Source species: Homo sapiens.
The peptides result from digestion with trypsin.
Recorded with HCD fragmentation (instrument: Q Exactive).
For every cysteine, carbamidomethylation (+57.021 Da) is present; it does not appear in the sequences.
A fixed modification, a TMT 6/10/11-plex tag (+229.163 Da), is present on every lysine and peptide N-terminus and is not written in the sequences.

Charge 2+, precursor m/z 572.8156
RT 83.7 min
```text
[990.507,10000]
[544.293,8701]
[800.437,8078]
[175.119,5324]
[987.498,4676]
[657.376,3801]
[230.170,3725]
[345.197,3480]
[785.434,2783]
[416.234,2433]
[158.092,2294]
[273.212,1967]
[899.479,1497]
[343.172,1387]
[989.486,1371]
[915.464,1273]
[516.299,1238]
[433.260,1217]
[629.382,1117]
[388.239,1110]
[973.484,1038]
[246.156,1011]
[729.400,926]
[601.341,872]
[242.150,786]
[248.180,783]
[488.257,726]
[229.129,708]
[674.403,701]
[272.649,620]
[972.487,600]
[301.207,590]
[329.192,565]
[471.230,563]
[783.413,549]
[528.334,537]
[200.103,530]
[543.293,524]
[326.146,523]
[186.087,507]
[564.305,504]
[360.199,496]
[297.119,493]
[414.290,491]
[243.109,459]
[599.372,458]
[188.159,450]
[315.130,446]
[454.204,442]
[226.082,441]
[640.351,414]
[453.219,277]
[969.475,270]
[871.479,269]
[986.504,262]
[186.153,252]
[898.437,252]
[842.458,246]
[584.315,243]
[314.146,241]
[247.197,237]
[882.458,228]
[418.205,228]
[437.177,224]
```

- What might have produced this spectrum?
  DAQLQNAR (high)

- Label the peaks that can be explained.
  175.119 y1+, 246.156 y2+, 360.199 y3+, 488.257 y4+, 601.341 y5+, 729.400 y6+, 800.437 y7+, 345.197 b1+, 416.234 b2+, 544.293 b3+, 657.376 b4+, 785.434 b5+, 899.479 b6+, 158.092 y1-NH3+, 229.129 y2-NH3+, 343.172 y3-NH3+, 471.230 y4-NH3+, 584.315 y5-NH3+, 783.413 y7-NH3+, 640.351 b4-NH3+, 882.458 b6-NH3+, 388.239 a2+, 516.299 a3+, 629.382 a4+, 871.479 a6+, 564.305 parent-NH3++, 186.087 internal NA, 200.103 internal AQ, 242.150 internal QL, 243.109 internal QN, 314.146 internal QNA, 230.170 intact tag

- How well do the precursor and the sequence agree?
  The computed m/z is 572.8172; the error is therefore -2.9 ppm.

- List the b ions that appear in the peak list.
  b1, b2, b3, b4, b5 and b6.

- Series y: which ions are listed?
  y1, y2, y3, y4, y5, y6 and y7.